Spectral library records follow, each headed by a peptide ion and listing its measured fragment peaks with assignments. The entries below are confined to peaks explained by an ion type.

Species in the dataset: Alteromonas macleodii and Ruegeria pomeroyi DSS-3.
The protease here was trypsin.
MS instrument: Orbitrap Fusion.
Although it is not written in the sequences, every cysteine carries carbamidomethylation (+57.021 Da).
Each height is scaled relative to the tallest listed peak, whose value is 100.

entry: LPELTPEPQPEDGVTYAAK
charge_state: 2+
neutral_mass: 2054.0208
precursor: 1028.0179
ms2:
- [183.15, 12, "a2"]
- [199.11, 17, "internal-TP"]
- [211.14, 20, "b2"]
- [218.15, 11, "y2"]
- [226.12, 20, "internal-PQ"]
- [227.10, 59, "internal-PE"]
- [289.19, 11, "y3"]
- [312.19, 8, "a3"]
- [322.18, 8, "b3-H2O"]
- [340.19, 87, "b3"]
- [425.28, 17, "a4"]
- [441.23, 26, "internal-PELT"]
- [452.21, 10, "internal-PEPQ"]
- [453.27, 20, "b4"]
- [526.32, 17, "a5"]
- [536.31, 21, "b5-H2O"]
- [553.30, 13, "y5"]
- [554.32, 36, "b5"]
- [567.24, 7, "internal-PQPED"]
- [638.31, 15, "y12^2"]
- [709.39, 29, "y7"]
- [751.36, 7, "y14^2"]
- [780.41, 11, "b7"]
- [824.41, 9, "y8"]
- [1005.52, 12, "b9"]
- [1050.51, 58, "y10"]
- [1275.62, 65, "y12"]
- [1404.66, 7, "y13"]
- [1483.71, 7, "y14-H2O"]
- [1501.71, 100, "y14"]
- [1602.76, 17, "y15"]
Certainty: 0.99

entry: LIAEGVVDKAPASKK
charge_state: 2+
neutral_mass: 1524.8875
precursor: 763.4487
ms2:
- [199.18, 100, "a2"]
- [201.09, 16, "internal-AE"]
- [216.13, 13, "internal-SK"]
- [227.18, 62, "b2"]
- [258.11, 20, "internal-AEG"]
- [275.21, 11, "y2"]
- [298.21, 23, "b3"]
- [357.18, 18, "internal-AEGV"]
- [384.22, 14, "internal-PASK"]
- [442.27, 11, "internal-VVDK"]
- [530.33, 59, "y5"]
- [550.33, 15, "y11^2"]
- [583.35, 15, "b6"]
- [601.37, 26, "y6"]
- [650.37, 42, "y13^2"]
- [729.46, 25, "y7"]
- [844.49, 27, "y8"]
- [943.56, 48, "y9"]
- [996.57, 10, "b10"]
- [1099.65, 36, "y11"]
- [1228.69, 18, "y12"]
- [1299.72, 43, "y13"]
Certainty: 0.99

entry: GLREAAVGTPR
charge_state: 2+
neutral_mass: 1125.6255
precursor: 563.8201
ms2:
- [158.09, 23, "y1-NH3"]
- [171.11, 86, "b2"]
- [175.12, 100, "y1"]
- [255.14, 76, "y2-NH3"]
- [272.17, 25, "y2"]
- [327.21, 23, "b3"]
- [430.24, 21, "y4"]
- [529.31, 17, "y5"]
- [554.81, 45, "precursor-H2O^2"]
- [600.35, 28, "y6"]
- [671.38, 33, "y7"]
- [697.40, 22, "b7"]
- [754.42, 22, "b8"]
- [800.43, 50, "y8"]
- [827.47, 27, "a9"]
- [855.47, 29, "b9"]
Certainty: 0.99